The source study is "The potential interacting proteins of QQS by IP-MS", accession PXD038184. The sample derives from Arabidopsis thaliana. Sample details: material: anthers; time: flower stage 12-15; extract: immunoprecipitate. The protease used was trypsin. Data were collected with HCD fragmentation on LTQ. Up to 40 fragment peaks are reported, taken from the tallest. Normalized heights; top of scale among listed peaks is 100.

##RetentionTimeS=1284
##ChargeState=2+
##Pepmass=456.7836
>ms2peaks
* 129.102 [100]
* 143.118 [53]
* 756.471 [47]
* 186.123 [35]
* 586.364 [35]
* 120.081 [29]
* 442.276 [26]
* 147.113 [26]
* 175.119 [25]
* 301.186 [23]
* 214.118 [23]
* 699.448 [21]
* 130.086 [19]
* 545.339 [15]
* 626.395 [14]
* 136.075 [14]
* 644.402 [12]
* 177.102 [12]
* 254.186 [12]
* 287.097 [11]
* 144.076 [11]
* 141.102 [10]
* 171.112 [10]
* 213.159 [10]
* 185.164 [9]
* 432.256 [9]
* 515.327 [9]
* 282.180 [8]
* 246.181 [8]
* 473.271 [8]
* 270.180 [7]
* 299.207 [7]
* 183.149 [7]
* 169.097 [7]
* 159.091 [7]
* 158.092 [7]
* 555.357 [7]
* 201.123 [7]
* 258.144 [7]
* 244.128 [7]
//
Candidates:
1. (cam)-VGLAQVLR, strong, 85%
Mods: carbamidomethylation on the N-terminus | Explained intensity: 54% | Bonds covered: 5 of 7 | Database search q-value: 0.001 | Stretches of unproven order: Q5-L7
Assigned peaks: 175.12 y1; 515.33 y4; 586.36 y5; 699.45 y6; 756.47 y7; 214.12 b2; 158.09 y1-NH3; 129.10 a1; 186.12 a2; 299.21 a3; 143.12 int GL-CO; 171.11 int GL; 185.16 int VL-CO; 213.16 int VL